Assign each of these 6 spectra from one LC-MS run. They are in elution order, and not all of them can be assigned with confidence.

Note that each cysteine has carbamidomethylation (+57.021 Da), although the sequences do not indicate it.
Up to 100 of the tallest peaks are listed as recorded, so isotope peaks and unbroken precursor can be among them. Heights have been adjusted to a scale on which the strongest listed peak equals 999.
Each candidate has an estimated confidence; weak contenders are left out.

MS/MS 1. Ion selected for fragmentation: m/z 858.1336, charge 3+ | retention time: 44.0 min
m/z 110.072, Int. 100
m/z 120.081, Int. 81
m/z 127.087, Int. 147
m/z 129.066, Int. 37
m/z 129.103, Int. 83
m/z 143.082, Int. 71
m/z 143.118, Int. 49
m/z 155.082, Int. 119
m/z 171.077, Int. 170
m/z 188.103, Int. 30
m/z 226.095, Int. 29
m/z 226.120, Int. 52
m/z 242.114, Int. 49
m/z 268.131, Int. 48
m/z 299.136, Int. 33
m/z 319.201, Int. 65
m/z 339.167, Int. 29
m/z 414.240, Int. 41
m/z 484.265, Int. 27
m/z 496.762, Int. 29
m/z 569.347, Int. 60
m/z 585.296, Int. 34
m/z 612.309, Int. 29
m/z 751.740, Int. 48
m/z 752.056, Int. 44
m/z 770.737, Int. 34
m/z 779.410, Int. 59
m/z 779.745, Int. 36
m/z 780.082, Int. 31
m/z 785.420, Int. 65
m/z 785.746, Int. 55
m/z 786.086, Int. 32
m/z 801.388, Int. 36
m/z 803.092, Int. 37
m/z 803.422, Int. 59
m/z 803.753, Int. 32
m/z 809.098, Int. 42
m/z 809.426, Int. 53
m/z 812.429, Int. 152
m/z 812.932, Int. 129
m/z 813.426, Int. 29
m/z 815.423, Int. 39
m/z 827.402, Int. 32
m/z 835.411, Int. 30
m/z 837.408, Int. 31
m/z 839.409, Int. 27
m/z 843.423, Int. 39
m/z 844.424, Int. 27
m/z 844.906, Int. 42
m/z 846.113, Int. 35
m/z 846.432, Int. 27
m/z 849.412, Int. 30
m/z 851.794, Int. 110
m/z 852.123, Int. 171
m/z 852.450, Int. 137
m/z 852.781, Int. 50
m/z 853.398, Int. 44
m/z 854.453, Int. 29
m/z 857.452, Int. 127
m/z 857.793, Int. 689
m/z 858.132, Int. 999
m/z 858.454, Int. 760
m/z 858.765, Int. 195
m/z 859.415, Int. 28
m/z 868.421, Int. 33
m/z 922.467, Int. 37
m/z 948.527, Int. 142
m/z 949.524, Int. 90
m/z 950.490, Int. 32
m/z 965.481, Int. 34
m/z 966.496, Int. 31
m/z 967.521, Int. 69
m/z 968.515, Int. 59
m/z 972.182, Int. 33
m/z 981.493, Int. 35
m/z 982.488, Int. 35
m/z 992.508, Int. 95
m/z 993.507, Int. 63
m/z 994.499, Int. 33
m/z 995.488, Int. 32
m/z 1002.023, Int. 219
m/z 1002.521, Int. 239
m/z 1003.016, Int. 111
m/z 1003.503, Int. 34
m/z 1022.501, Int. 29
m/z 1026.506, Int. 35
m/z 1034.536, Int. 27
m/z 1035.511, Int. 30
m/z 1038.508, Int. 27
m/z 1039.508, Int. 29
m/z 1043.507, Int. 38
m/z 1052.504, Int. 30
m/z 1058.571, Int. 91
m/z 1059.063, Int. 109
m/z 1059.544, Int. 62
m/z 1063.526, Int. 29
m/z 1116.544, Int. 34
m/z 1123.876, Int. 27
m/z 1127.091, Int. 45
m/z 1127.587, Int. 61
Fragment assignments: no ion series assigned
Peptide call: not identified
Neutral mass: 2571.379 Da

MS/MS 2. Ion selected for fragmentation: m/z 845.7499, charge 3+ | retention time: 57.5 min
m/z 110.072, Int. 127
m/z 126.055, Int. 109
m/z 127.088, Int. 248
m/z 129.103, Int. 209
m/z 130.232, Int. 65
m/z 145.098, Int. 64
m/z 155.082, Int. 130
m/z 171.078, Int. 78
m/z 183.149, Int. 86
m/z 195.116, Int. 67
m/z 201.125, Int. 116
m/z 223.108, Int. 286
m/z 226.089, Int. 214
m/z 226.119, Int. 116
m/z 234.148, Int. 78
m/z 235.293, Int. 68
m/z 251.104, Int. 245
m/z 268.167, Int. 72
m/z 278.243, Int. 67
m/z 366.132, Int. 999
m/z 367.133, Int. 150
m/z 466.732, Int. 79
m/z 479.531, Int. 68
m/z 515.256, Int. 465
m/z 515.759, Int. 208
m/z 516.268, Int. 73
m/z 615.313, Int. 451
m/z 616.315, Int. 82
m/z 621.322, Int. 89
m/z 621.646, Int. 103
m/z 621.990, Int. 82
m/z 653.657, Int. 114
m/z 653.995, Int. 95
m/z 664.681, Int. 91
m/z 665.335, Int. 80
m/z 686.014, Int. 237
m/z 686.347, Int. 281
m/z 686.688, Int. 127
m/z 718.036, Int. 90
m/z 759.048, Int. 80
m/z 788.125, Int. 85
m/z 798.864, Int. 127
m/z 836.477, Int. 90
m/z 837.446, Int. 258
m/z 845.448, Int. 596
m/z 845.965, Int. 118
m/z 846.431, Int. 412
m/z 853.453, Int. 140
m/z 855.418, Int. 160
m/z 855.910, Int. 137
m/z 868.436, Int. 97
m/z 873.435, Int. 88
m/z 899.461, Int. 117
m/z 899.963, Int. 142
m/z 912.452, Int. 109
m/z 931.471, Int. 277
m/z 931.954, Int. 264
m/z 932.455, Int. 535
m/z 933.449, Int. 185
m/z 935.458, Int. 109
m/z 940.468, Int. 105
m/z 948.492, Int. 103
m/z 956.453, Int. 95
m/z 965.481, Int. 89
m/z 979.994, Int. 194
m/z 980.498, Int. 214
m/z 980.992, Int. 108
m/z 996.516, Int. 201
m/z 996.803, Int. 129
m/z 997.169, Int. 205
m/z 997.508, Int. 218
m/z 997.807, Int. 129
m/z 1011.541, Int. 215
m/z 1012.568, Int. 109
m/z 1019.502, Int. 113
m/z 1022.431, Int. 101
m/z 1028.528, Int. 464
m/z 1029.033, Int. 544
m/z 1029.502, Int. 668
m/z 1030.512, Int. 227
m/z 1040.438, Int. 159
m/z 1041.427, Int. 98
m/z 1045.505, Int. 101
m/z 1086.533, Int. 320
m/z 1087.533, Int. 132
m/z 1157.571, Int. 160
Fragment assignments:
- y2+, 234.148
- y8+, 1011.541
- y15++, 931.471
- y16++, 979.994
- y17++, 1028.528
- b2+, 251.104
- b3+, 366.132
- y1-H2O+, 129.103
- y17-CH4SO++, 996.516
- y17-H2O++, 1019.502
- a2+, 223.108
- int. PYYQI, 665.335
- immonium H, 110.072
- b3+ 13C, 367.133
- y16++ 13C, 980.498
- y16++ 13C2, 980.992
- y17++ 13C, 1029.033
Peptide call: SYDIPPPPM(ox)DEKHPYYQIISK isolated at M+1 (doubtful); else SYDIPPP(ox)PMDEKHPYYQIISK isolated at M+1 (doubtful); else SYDIPPPP(ox)MDEKHPYYQIISK isolated at M+1 (doubtful)
Neutral mass: 2534.228 Da (M+1 peak)

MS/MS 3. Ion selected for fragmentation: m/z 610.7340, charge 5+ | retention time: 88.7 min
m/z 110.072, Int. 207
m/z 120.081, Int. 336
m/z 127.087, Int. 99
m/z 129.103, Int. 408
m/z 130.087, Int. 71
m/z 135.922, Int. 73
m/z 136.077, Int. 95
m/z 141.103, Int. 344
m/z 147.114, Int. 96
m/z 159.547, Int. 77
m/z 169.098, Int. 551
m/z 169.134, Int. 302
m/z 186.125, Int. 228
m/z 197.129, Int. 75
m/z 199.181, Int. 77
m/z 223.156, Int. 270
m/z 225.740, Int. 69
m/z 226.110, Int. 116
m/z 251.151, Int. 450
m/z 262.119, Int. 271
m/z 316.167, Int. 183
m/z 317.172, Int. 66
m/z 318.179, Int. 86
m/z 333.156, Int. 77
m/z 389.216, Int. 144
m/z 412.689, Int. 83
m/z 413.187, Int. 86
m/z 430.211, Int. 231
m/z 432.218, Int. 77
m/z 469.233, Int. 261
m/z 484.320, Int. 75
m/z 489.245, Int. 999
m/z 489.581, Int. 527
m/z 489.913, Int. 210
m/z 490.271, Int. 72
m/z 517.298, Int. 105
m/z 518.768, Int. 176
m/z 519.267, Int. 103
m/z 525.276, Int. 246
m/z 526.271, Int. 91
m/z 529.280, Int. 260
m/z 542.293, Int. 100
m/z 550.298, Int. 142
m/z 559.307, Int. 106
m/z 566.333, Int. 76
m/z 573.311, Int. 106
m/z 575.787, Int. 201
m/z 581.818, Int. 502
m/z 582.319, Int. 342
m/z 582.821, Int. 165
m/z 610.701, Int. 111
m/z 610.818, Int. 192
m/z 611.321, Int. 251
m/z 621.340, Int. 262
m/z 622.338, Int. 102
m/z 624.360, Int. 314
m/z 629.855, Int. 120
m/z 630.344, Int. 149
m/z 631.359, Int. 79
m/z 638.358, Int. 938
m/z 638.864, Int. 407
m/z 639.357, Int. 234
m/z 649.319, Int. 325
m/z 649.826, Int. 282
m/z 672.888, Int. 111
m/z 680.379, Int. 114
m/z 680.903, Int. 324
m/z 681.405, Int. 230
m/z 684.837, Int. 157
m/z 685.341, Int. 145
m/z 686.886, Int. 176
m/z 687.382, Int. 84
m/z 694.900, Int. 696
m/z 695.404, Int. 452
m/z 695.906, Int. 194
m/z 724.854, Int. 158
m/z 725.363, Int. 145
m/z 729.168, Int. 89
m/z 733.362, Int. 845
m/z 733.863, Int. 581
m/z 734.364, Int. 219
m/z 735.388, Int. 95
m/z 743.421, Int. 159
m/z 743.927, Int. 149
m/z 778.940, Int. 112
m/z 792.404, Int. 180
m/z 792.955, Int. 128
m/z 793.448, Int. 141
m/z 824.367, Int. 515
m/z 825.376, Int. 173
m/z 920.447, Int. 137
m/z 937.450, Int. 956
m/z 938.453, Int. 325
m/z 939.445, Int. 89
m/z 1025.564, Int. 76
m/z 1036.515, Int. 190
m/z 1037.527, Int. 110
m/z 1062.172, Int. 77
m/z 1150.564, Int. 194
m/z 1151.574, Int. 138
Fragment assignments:
- y1+, 147.114
- y3+, 318.179
- y4+, 389.216
- y5+, 526.271
- y9+, 824.367
- y9++, 412.689
- y10+, 937.450
- y10++, 469.233
- y11+, 1036.515
- y11++, 518.768
- y12+, 1150.564
- y12++, 575.787
- y13++, 649.319
- y14++, 684.837
- y15++, 733.362
- y15+++, 489.245
- b2+, 251.151
- b5+, 550.298
- b6+, 621.340
- b8+, 792.404
- b10++, 525.276
- b11++, 581.818
- b12++, 638.358
- b13++, 694.900
- b14++, 743.421
- b15++, 792.955
- y1-H2O+, 129.103
- y1-NH3+, 130.087
- y15-NH3++, 724.854
- b11-NH3++, 573.311
- b12-NH3++, 629.855
- a2+, 223.156
- int. PA-CO, 141.103
- int. PA, 169.098
- int. PV-CO, 169.134
- int. PV, 197.129
- int. FN, 262.119
- int. PAF, 316.167
- int. AFN, 333.156
- int. PAFN, 430.211
- int. PAFNV, 529.280
- immonium H, 110.072
- immonium F, 120.081
- int. PAF 13C, 317.172
- y9++ 13C, 413.187
- y15+++ 13C, 489.581
- y15+++ 13C2, 489.913
- y11++ 13C, 519.267
- b11++ 13C, 582.319
- b11++ 13C2, 582.821
- b6+ 13C, 622.338
- b12++ 13C, 638.864
- y13++ 13C, 649.826
- y14++ 13C, 685.341
- b13++ 13C, 695.404
- b13++ 13C2, 695.906
- y15++ 13C, 733.863
- y15++ 13C2, 734.364
- b14++ 13C, 743.927
- y9+ 13C, 825.376
- y10+ 13C, 938.453
- y11+ 13C, 1037.527
- y12+ 13C, 1151.574
Peptide call: HIADLAGNKELILPVPAFNVIN(-nh3)GGSHAGNK (leaning)
Neutral mass: 3048.634 Da

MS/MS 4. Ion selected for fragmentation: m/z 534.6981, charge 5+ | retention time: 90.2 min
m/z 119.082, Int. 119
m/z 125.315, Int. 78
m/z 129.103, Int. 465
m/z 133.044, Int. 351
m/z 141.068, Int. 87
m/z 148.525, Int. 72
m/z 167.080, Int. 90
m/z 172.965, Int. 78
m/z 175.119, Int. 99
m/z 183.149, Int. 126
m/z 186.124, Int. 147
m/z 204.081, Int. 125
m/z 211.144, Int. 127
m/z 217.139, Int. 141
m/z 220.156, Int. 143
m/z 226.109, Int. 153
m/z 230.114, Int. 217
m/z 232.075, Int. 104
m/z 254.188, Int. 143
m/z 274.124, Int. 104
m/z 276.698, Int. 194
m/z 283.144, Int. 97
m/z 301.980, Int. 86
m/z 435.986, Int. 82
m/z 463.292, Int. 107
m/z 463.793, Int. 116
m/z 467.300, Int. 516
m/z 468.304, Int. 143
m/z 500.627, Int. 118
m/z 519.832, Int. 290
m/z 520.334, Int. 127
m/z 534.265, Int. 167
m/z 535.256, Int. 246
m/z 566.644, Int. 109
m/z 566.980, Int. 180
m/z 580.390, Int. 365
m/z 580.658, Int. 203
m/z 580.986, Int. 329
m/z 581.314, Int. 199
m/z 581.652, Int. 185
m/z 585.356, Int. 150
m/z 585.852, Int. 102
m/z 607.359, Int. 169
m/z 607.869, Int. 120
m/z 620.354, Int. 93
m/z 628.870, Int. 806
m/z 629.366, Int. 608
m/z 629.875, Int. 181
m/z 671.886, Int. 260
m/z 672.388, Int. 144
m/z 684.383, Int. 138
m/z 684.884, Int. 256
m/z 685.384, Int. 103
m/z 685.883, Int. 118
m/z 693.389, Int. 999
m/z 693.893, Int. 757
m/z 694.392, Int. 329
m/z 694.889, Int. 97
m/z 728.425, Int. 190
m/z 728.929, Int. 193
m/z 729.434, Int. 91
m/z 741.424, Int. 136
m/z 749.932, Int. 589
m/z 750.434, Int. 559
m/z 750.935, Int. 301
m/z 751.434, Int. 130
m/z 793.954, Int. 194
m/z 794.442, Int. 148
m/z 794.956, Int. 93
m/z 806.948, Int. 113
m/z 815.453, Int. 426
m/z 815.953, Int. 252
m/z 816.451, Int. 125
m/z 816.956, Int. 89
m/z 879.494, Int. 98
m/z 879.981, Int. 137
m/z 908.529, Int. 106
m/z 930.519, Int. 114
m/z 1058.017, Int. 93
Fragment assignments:
- y1+, 175.119
- y7++, 463.292
- y8++, 519.832
- y9++, 585.356
- y10++, 628.870
- y11++, 693.389
- y12++, 749.932
- y13++, 815.453
- y14++, 879.494
- b5+, 467.300
- b6+, 580.390
- y7-NH3+, 908.529
- y10-NH3++, 620.354
- y11-H2O++, 684.383
- y11-NH3++, 684.884
- y12-NH3++, 741.424
- y13-NH3++, 806.948
- b8-NH3+, 794.442
- int. PI-CO, 183.149
- int. GK, 186.124
- int. CA-CO, 204.081
- int. PI, 211.144
- int. TQ, 230.114
- int. CA, 232.075
- int. IC, 274.124
- immonium C(cam), 133.044
- y7++ 13C, 463.793
- b5+ 13C, 468.304
- y8++ 13C, 520.334
- y10++ 13C, 629.366
- y11-NH3++ 13C, 685.384
- y11-NH3++ 13C2, 685.883
- y11++ 13C, 693.893
- y11++ 13C2, 694.392
- y11++ 13C3, 694.889
- y12++ 13C, 750.434
- y12++ 13C2, 750.935
- y12++ 13C3, 751.434
- y13++ 13C, 815.953
- y13++ 13C2, 816.451
- y13++ 13C3, 816.956
Peptide call: AGKPIICATQMLESMIK(carb)KPRPTR (tentative); else AGKPIICATQMLESMIKK(carb)PRPTR (doubtful)
Neutral mass: 2668.454 Da

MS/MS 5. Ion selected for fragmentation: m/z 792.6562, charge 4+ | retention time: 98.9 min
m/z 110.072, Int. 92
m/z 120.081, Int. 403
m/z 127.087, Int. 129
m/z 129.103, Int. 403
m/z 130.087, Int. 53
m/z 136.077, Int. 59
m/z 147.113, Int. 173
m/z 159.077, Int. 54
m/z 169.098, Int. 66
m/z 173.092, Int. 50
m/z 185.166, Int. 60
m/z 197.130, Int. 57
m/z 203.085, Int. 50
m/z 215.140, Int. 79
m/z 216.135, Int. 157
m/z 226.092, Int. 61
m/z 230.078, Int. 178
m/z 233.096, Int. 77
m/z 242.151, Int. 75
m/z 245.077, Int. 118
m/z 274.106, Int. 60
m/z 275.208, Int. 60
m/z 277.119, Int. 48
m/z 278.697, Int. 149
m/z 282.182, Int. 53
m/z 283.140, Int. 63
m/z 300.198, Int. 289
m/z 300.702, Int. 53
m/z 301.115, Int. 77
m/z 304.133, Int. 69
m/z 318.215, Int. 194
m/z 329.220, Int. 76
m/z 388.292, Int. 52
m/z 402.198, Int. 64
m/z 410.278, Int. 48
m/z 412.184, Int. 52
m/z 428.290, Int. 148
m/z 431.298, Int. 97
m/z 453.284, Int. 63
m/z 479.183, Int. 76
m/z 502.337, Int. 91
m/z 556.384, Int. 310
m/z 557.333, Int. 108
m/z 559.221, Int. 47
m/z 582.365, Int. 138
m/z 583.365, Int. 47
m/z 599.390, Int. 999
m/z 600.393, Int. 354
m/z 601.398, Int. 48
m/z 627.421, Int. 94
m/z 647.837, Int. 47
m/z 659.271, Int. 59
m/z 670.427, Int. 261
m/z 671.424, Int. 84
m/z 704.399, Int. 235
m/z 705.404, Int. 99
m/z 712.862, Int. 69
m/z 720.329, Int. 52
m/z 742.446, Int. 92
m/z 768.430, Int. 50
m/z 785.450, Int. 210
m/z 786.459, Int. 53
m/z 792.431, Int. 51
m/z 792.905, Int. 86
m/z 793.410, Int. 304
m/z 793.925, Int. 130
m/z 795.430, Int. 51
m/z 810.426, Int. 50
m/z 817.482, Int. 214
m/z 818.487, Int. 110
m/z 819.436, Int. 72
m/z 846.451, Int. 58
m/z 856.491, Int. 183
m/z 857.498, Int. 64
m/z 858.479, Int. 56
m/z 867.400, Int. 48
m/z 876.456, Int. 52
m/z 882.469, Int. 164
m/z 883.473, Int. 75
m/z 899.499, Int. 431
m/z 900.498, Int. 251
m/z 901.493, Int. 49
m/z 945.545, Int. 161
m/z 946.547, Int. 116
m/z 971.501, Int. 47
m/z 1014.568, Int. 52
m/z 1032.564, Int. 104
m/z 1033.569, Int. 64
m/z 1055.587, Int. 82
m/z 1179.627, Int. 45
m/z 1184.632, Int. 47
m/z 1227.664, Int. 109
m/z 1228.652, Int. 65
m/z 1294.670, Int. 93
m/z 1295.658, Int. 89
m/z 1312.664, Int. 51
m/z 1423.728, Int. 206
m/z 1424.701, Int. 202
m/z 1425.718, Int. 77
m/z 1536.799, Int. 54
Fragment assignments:
- y1+, 147.113
- y2+, 318.215
- y3+, 431.298
- y4+, 502.337
- y5+, 599.390
- y5++, 300.198
- y6+, 670.427
- y7+, 785.450
- y8+, 899.499
- y10+, 1055.587
- b2+, 216.135
- b3+, 329.220
- b4+, 428.290
- b5+, 557.333
- b6+, 704.399
- b7+, 817.482
- b8+, 945.545
- b9+, 1032.564
- b11+, 1294.670
- b11++, 647.837
- b12+, 1423.728
- b13+, 1536.799
- b14++, 819.436
- y1-H2O+, 129.103
- y1-NH3+, 130.087
- y5-NH3+, 582.365
- y7-NH3+, 768.430
- y8-NH3+, 882.469
- b4-H2O+, 410.278
- b9-H2O+, 1014.568
- b14-H2O++, 810.426
- int. TG, 159.077
- int. AP, 169.098
- int. TA, 173.092
- int. IT-H2O, 197.130
- int. AM, 203.085
- int. IT, 215.140
- int. ND, 230.078
- int. MT, 233.096
- int. LQ, 242.151
- int. DE, 245.077
- int. TGD, 274.106
- int. EF, 277.119
- int. PAL, 282.182
- int. NDA, 301.115
- int. TAM, 304.133
- int. PALK(carb), 453.284
- immonium F, 120.081
- y5++ 13C, 300.702
- y5-NH3+ 13C, 583.365
- y5+ 13C, 600.393
- y5+ 13C2, 601.398
- y6+ 13C, 671.424
- b6+ 13C, 705.404
- y7+ 13C, 786.459
- b7+ 13C, 818.487
- y8-NH3+ 13C, 883.473
- y8+ 13C, 900.498
- b8+ 13C, 946.547
- b9+ 13C, 1033.569
Peptide call: SKIVEFLQSFDEITAMTGDGVNDAPALK(carb)K (fairly confident)
Modifications: carbamylation on K28 | Precursor mass error: +3.2 ppm | Neutral mass: 3166.596 Da

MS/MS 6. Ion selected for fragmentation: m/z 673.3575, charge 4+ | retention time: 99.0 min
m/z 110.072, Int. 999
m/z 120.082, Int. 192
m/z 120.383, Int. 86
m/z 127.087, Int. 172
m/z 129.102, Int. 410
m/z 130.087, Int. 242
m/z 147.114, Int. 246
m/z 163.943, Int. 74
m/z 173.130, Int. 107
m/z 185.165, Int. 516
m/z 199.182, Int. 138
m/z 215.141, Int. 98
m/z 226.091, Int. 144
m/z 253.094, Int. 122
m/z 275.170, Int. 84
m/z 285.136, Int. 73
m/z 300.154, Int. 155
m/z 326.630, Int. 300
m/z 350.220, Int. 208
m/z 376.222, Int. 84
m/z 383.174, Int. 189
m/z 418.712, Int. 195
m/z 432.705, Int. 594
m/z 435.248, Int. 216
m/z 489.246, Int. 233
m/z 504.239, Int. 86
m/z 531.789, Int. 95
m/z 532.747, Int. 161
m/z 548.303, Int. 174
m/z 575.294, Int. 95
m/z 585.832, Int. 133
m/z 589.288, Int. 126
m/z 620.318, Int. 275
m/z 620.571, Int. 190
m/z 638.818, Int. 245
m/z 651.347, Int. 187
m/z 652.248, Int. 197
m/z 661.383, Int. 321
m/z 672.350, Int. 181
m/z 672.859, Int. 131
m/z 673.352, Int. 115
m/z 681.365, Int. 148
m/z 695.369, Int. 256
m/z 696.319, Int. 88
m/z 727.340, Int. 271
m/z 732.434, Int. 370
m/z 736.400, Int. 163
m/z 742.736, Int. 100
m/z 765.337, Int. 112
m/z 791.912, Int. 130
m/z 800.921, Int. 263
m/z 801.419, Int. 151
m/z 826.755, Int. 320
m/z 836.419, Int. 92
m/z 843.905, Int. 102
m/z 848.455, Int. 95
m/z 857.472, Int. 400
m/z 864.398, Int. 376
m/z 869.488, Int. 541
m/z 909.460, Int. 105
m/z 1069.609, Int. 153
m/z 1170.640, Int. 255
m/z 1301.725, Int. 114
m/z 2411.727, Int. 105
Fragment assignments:
- y1+, 147.114
- y2+, 275.170
- y3+, 376.222
- y5+, 548.303
- y6+, 661.383
- y7+, 732.434
- y8+, 869.488
- y8++, 435.248
- y10+, 1069.609
- y11+, 1170.640
- y11++, 585.832
- y12++, 651.347
- y14++, 736.400
- y15++, 800.921
- y16++, 857.472
- y20+++, 742.736
- y22+++, 826.755
- y22++++, 620.318
- b3+, 350.220
- b6+, 727.340
- b7+, 864.398
- b7++, 432.705
- b8++, 489.246
- b11++, 638.818
- b12++, 695.369
- y1-H2O+, 129.102
- y1-NH3+, 130.087
- y15-H2O++, 791.912
- y16-H2O++, 848.455
- a2+, 185.165
- p++++, 673.352
- int. IT, 215.141
- int. HD, 253.094
- int. FH, 285.136
- int. IEG, 300.154
- immonium H, 110.072
- immonium F, 120.082
- y22++++ 13C, 620.571
- y15++ 13C, 801.419
Peptide call: VIHDN(deam)FHIIEGLMTTVHAITATQK (fairly confident)
Modifications: deamidation on N5 | Precursor mass error: +4.1 ppm | Neutral mass: 2689.401 Da

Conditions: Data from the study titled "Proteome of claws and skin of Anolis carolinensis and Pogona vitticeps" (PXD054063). Species listed for the study: Anolis carolinensis and Pogona vitticeps. The sample: material: back skin. The proteins were cleaved with trypsin. Fragmentation by HCD; spectra measured on Orbitrap Exploris 480.